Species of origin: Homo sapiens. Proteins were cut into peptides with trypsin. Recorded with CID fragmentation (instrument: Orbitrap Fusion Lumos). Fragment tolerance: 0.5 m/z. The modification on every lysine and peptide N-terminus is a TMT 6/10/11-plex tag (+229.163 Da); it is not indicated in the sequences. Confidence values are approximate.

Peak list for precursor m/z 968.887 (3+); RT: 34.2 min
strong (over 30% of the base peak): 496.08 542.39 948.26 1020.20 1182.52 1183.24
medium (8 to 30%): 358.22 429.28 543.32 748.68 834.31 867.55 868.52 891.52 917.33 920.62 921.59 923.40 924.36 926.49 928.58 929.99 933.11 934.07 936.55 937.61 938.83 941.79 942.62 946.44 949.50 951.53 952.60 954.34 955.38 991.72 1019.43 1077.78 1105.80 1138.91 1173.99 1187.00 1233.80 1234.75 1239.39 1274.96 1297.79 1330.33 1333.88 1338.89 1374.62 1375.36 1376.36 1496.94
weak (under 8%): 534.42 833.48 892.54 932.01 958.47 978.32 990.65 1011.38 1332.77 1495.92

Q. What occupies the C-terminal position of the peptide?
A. Lysine, symbol K.

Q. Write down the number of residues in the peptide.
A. The peptide has 20 residues.

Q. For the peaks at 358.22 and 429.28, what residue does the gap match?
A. The interval measures 71.06 and matches alanine (A), residue mass 71.04.

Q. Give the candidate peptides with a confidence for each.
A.
#1 QAIPLDENEGIYVQDVKTGK (confidence 0.99)

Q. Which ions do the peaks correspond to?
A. 358.22 b1, 429.28 b2, 496.08 y5++, 534.42 y3, 542.39 b3, 543.32 b3 isotope, 748.68 y9++, 833.48 y11++, 867.55 b6, 891.52 y4 or b14-H2O++, 955.38 y13++, 958.47 b15++, 990.65 y5, 1105.80 y6, 1182.52 y17++, 1233.80 y7, 1234.75 y7 isotope, 1332.77 y8, 1495.92 y9

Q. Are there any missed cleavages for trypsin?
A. Missed cleavage count: 1; located after K17.

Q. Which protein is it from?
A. Major vault protein (MVP, Q14764), residues 378 to 397.

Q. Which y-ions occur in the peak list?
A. y3, y5, y6, y7, y8, y9, y11, y13 and y17.